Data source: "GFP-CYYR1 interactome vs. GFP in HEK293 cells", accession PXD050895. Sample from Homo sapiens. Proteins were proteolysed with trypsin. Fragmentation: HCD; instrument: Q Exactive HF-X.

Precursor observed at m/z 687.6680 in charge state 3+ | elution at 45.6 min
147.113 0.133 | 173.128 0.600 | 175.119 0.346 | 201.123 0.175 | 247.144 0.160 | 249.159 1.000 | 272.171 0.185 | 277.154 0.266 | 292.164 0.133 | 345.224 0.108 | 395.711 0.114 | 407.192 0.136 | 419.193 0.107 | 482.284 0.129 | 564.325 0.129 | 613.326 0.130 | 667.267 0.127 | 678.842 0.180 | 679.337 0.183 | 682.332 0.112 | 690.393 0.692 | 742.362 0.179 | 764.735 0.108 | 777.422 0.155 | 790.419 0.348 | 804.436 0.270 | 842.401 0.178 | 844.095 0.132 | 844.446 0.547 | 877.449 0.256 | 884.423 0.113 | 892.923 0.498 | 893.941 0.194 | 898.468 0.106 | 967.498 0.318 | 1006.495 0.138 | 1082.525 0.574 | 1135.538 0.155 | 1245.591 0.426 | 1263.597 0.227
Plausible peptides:
#1 YLTGTYVQEESPEGGRFK, probability 99%
Molecular formula: C92H137N23O31; Backbone bonds with an ion: 9 of 17
Matched peaks: y1 147.113 | y5 564.325 | y7 790.419 | y7^2 395.711 | y8 877.449 | y9 1006.495 | y10 1135.538 | y11 1263.597 | y15^2 842.401 | y16^2 892.923 | b2 277.154 | y11-H2O 1245.591 | a2 249.159
Looks chimeric with: TVQQHQMVNQALKEEIKEMHGLR [z=4] - y1 175.119 | b2 201.123 | y3 345.224 | y4 482.284 | y5 613.326 | y6 742.362